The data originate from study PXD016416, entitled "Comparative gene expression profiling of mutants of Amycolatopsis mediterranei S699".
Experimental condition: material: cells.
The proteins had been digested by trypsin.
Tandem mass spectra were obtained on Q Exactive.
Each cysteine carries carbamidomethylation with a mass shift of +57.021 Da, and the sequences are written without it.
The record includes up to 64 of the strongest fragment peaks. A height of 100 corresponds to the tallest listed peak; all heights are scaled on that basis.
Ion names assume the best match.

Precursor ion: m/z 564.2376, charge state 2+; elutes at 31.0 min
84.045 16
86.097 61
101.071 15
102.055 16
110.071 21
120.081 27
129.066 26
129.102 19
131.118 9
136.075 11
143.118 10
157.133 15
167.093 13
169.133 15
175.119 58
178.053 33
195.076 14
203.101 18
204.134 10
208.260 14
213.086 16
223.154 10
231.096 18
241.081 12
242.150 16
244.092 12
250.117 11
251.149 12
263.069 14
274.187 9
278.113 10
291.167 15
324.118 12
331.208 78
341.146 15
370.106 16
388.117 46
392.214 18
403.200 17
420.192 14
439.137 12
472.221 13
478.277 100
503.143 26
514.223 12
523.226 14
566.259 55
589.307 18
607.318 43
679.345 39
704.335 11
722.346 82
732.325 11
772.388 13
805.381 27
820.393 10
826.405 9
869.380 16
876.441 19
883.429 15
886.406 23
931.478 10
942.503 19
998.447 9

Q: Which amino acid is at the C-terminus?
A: R, that is, arginine.

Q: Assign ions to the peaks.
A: 175.119 y1 | 274.187 y2 | 331.208 y3 | 478.277 y4 | 607.318 y5 | 722.346 y6 | 869.380 y7 | 589.307 y5-H2O | 704.335 y6-H2O | 805.381 y7-CH4SO | 241.081 b2-H2O | 388.117 b3-H2O | 503.143 b4-H2O | 102.055 a1 | 231.096 a2 | 263.069 internal M[+15.9949]D | 84.045 imm(E-H2O) | 120.081 imm(F)

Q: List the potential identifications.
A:
#1 EEM[+15.9949]DEFGVR: 99%

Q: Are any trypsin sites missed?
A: Zero.

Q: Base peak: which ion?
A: The identity of the m/z 478.277 peak is y4: the last 4 residues (FGVR), charge 1+.

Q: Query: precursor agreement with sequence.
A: The calculated value is m/z 564.2373, and the resulting error is +0.5 ppm.